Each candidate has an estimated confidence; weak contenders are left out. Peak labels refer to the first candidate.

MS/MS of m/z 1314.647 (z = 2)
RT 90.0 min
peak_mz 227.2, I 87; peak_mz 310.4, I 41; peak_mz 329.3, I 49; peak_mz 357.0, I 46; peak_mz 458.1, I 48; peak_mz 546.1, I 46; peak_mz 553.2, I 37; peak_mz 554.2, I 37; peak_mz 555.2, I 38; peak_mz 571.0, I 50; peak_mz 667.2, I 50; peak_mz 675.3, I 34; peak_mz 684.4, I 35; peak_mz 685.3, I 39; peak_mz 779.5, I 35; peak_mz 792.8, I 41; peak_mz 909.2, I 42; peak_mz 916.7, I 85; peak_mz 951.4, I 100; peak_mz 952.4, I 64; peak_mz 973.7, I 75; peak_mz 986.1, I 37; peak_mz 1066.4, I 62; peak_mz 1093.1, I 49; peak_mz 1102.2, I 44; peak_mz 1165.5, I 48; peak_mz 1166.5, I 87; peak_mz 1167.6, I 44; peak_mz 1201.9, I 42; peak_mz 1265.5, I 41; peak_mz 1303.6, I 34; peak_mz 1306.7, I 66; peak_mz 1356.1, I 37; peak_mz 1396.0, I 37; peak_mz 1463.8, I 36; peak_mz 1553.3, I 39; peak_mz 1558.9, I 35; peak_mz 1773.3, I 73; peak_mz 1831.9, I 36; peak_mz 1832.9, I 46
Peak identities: 546.1 -> y4 | 675.3 -> y5 +E | 951.4 -> y7 +FE | 1066.4 -> y8 +D | 1165.5 -> y9 +V | 1831.9 -> y15 | 227.2 -> b2 +LL | 555.2 -> b5 +TVQ | 684.4 -> b6 +E | 1463.8 -> b13 | 667.2 -> b6-NH3 | 779.5 -> b7-H2O | 952.4 -> y7 iso1 | 1832.9 -> y15 iso1
Best candidate: LLTVQELPFDAHVVDFEEDQQR [0.90]
Elemental formula: C117H178N30O39
Theoretical neutral mass: 2627.2867 Da
Matched intensity: 36%
Cleavages seen: 9 of 21

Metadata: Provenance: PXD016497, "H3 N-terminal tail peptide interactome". This one is from Xenopus laevis. Recorded for this sample: material: egg extract; extract: biotinylated H3.3 N-terminal tail peptide pull-down, streptavidin beads. The peptides result from digestion with trypsin. Acquisition details: instrument Orbitrap Fusion, fragmentation HCD. Fragments were measured at unit resolution, so match them within 0.5 m/z.